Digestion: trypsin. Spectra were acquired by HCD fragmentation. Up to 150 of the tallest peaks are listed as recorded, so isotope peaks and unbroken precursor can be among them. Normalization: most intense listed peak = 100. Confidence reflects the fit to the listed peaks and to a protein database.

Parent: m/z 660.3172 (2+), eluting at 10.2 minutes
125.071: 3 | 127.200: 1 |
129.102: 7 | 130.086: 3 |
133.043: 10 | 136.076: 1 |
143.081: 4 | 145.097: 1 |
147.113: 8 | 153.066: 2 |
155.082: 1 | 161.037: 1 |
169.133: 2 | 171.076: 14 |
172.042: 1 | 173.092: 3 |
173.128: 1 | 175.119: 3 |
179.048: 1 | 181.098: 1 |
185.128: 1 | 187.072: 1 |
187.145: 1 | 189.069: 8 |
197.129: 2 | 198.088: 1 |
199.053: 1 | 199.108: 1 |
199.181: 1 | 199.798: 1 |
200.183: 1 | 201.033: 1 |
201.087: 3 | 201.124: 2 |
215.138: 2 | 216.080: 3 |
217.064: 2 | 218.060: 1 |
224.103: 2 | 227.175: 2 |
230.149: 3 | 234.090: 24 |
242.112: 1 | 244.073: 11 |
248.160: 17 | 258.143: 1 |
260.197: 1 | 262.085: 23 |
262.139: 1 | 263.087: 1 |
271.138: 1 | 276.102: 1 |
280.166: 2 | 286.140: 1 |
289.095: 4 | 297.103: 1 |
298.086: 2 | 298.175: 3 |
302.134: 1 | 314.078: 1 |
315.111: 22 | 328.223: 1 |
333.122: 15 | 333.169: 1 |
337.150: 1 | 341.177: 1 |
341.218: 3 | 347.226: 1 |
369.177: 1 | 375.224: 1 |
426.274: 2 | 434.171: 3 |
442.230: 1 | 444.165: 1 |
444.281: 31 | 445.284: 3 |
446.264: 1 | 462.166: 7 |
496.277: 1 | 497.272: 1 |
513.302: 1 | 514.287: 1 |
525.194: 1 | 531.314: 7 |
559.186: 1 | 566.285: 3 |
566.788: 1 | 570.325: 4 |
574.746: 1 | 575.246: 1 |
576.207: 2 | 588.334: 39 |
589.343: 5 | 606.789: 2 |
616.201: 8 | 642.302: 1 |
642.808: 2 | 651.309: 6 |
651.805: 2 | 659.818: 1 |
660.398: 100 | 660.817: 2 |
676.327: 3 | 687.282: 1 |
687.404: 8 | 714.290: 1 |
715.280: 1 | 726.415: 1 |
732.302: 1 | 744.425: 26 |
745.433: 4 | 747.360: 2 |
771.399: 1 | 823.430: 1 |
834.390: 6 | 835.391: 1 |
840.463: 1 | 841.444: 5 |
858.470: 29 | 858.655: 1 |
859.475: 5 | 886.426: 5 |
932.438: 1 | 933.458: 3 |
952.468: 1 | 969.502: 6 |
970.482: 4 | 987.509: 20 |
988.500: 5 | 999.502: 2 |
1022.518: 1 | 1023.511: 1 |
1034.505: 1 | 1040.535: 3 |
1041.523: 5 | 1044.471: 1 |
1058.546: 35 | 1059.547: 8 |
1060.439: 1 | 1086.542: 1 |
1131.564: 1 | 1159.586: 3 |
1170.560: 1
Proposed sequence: C(cam)TAENGVGSPVTK
P(correct): 0.99
Modified residues: carbamidomethylation on C1
Elemental formula: C53H90N16O21S
Calculated mass: 1318.6187 Da
Bonds covered: 12 of 12
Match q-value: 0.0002
Observed mass: 1318.620 Da
Peak labels: y1-H2O 129.102 | y1-NH3 130.086 | a1 133.043 | TA-CO internal 145.097 | y1 147.113 | TA-H2O internal 155.082 | PV-CO internal 169.133 | TA internal 173.092 | VT-CO internal 173.128 | PV internal 197.129 | AE internal 201.087 | VT internal 201.124 | GSP-H2O internal 224.103 | y2-H2O 230.149 | a2 234.090 | GSP internal 242.112 | b2-H2O 244.073 | y2 248.160 | b2 262.085 | b2 M+1 263.087 | NGV internal 271.138 | PVT-H2O internal 280.166 | PVT internal 298.175 | TAE internal 302.134 | b3-H2O 315.111 | b3 333.122 | y3 347.226 | y4-H2O 426.274 | a4 434.171 | y4 444.281 | y4 M+1 445.284 | b4 462.166 | y5-H2O 513.302 | y5-NH3 514.287 | y5 531.314 | b5-NH3 559.186 | y6-H2O 570.325 | b5 576.207 | y6 588.334 | b6-NH3 616.201 | prec-H2O++ 651.309 | prec-H2O++ M+1 651.805 | y7 687.404 | b7-H2O 714.290 | y8-H2O 726.415 | b7 732.302 | y8 744.425 | y8 M+1 745.433 | y9-H2O 840.463 | y9-NH3 841.444 | y9 858.470 | y9 M+1 859.475 | y10-H2O 969.502 | y10-NH3 970.482 | y10 987.509 | y11-H2O 1040.535 | y11-NH3 1041.523 | y11 1058.546 | y11 M+1 1059.547 | y12 1159.586